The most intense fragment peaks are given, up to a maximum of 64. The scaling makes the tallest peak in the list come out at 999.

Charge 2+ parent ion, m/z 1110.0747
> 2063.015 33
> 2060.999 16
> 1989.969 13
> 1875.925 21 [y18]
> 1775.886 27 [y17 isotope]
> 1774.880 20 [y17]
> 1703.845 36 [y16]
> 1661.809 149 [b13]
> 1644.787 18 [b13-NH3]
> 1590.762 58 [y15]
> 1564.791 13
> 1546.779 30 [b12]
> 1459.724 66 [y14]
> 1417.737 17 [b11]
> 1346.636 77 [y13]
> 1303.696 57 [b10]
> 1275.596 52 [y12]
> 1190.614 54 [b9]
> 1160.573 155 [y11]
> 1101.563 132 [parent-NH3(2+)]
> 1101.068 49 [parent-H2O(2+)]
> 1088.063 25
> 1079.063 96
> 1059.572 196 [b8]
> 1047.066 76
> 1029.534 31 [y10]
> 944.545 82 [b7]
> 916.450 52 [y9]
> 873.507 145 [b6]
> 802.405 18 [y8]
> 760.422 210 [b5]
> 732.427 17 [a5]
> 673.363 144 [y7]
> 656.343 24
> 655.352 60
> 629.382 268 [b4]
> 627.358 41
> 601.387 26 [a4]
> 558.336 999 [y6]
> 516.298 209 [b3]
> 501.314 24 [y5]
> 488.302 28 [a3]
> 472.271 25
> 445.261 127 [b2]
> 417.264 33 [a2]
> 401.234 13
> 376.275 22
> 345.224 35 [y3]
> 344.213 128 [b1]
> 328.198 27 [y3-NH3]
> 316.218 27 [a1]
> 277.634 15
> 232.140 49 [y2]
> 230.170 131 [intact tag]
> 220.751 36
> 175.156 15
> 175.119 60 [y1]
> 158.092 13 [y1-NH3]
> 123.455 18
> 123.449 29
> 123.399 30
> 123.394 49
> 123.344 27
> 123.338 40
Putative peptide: (tmt)-NTALMLADMINEN(deam)GGVLGR, 99%
Modified residues: a TMT 6/10/11-plex tag on the N-terminus and deamidation on N13 | Elemental formula: C90[13C]4H160N25[15N]O31S2 | Precursor error: +2.7 ppm | Explained intensity: 85% | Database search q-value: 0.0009 | Measured neutral mass: 2218.135 Da | Residues whose order the peaks leave open: G15-V16

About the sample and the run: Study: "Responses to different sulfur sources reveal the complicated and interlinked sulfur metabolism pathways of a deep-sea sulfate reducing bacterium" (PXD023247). Material from Oceanidesulfovibrio marinus was analysed. Sample conditions: run type: fraction series; strain: CS1; material: cells. Enzyme used for proteolysis: trypsin. The spectra come from Q Exactive Plus, and fragmentation was by HCD.